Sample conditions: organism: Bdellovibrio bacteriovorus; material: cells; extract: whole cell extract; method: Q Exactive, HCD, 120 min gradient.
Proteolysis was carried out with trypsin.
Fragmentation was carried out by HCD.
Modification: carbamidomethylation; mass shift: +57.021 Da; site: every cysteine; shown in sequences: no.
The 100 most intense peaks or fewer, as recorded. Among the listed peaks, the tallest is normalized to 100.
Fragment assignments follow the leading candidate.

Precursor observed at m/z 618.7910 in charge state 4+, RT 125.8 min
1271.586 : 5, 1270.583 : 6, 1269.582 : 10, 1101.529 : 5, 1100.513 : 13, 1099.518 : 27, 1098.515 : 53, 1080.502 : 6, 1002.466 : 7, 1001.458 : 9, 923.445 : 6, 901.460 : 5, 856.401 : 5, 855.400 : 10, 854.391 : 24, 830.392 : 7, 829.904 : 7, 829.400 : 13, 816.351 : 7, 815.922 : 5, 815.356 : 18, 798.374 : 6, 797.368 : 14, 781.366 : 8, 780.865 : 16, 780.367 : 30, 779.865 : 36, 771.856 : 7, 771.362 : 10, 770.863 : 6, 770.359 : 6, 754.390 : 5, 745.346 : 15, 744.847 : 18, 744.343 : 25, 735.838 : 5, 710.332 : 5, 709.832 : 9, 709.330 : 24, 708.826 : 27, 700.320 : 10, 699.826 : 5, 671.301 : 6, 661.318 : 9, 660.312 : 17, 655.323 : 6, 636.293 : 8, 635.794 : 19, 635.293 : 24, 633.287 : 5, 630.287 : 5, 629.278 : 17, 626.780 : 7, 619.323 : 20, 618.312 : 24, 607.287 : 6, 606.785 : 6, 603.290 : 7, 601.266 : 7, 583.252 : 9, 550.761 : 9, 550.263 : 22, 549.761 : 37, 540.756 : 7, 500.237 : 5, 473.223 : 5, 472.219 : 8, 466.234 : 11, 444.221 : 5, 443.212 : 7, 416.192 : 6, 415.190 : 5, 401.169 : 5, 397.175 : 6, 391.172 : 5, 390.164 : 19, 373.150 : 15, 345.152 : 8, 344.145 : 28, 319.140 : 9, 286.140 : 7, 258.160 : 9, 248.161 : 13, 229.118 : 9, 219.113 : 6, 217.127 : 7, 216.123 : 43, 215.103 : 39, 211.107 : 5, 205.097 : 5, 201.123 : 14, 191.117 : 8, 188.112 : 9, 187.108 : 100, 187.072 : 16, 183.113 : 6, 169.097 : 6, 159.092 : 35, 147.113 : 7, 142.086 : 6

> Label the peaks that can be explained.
{"147.113": "y1 +K", "248.161": "y2 +T", "466.234": "y4 +SM", "603.290": "y5 +H", "660.312": "y6 +G", "797.368": "y7 +H", "854.391": "y8 +G", "1001.458": "y9 +F", "1098.515": "y10 +P", "549.761": "y10++", "606.785": "y11++ +N", "1269.582": "y12 +G", "635.293": "y12++", "708.826": "y13++ +F", "744.343": "y14++ +A", "779.865": "y15++ +A", "829.400": "y16++ +V", "215.103": "b2 +DV", "344.145": "b3 +E", "443.212": "b4 +V", "500.237": "b5 +G", "629.278": "b6 +E", "815.356": "b7 +W", "1080.502": "y10-H2O", "540.756": "y10-H2O++", "626.780": "y12-NH3++", "699.826": "y13-H2O++", "700.320": "y13-NH3++", "735.838": "y14-NH3++", "770.863": "y15-H2O++", "187.108": "a2", "187.072": "int. GE", "191.117": "int. AF-CO", "201.123": "int. VE-CO", "205.097": "int. FG", "211.107": "int. VE-H2O", "219.113": "int. AF", "229.118": "int. VE", "286.140": "int. EVG", "319.140": "int. FGN", "373.150": "int. GEW", "416.192": "int. FGNP", "472.219": "int. VGEW", "633.287": "int. PFGHGH", "159.092": "imm(W)", "188.112": "a2 iso1", "473.223": "int. VGEW iso1", "550.263": "y10++ iso1", "550.761": "y10++ iso2", "607.287": "y11++ iso1", "630.287": "b6 iso1", "635.794": "y12++ iso1", "636.293": "y12++ iso2", "661.318": "y6 iso1", "709.330": "y13++ iso1", "709.832": "y13++ iso2", "710.332": "y13++ iso3", "744.847": "y14++ iso1", "745.346": "y14++ iso2", "771.362": "y15-H2O++ iso1", "780.367": "y15++ iso1", "780.865": "y15++ iso2", "781.366": "y15++ iso3", "798.374": "y7 iso1", "829.904": "y16++ iso1", "855.400": "y8 iso1", "856.401": "y8 iso2", "1002.466": "y9 iso1", "1099.518": "y10 iso1", "1100.513": "y10 iso2", "1270.583": "y12 iso1", "1271.586": "y12 iso2"}

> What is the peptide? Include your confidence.
DVEVGEWVAAFGNPFGHGHSMTK
Estimated confidence: very high

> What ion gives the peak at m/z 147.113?
The signal at m/z 147.113 is annotated y1: the last residue (K), charge 1+.